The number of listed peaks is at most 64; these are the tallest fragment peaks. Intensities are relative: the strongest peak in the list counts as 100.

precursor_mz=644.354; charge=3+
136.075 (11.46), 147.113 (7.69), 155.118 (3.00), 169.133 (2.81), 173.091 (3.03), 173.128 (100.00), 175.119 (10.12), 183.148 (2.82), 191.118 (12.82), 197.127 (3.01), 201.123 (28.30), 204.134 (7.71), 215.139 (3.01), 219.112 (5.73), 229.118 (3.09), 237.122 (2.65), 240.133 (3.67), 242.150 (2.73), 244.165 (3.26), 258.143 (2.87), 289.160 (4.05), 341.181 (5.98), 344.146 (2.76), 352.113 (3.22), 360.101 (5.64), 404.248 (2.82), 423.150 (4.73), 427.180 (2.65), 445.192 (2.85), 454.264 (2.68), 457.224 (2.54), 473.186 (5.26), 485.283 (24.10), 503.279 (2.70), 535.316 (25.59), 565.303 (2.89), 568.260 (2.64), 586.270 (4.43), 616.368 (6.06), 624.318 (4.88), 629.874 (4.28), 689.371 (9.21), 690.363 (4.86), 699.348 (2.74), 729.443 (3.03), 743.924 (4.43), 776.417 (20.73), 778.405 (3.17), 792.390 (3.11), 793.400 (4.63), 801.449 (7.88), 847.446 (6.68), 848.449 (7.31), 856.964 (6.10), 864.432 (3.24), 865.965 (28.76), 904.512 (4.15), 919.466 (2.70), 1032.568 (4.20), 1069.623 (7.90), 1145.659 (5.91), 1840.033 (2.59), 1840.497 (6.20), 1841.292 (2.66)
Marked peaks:
m/z 173.128: a2
m/z 865.965: y14^2
m/z 201.123: b2
m/z 776.417: y6
m/z 801.449: y13^2
m/z 147.113: y1
m/z 856.964: y14-18^2
m/z 1145.659: y9
m/z 360.101: EDD internal
m/z 473.186: EDDL internal
m/z 743.924: y12^2
m/z 629.874: y10^2
m/z 1032.568: y8
m/z 904.512: y7
m/z 229.118: VE internal
m/z 258.143: y2-18
m/z 445.192: b4
m/z 404.248: y3
m/z 344.146: VED internal
m/z 242.150: LQ internal
m/z 427.180: b4-18
m/z 457.224: DDLL internal
Interpretation: TVEDDLLLQKPFQKEK, very high, 99%
Modifications: none
Chemical formula: C87H143N21O28
Bond coverage: 10 of 15
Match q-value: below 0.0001
Protein match: Protein FRA10AC1 (FRA10AC1, Q70Z53)
Species: Homo sapiens
Precursor neutral mass: 1930.040 Da

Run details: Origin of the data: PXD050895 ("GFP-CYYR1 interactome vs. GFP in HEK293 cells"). The sample was obtained from Homo sapiens. The sample: strain: HEK293; material: cell lysate; extract: GFP-Trap affinity pull-down. The protease here was trypsin. Spectra from Q Exactive HF-X, fragmentation method HCD.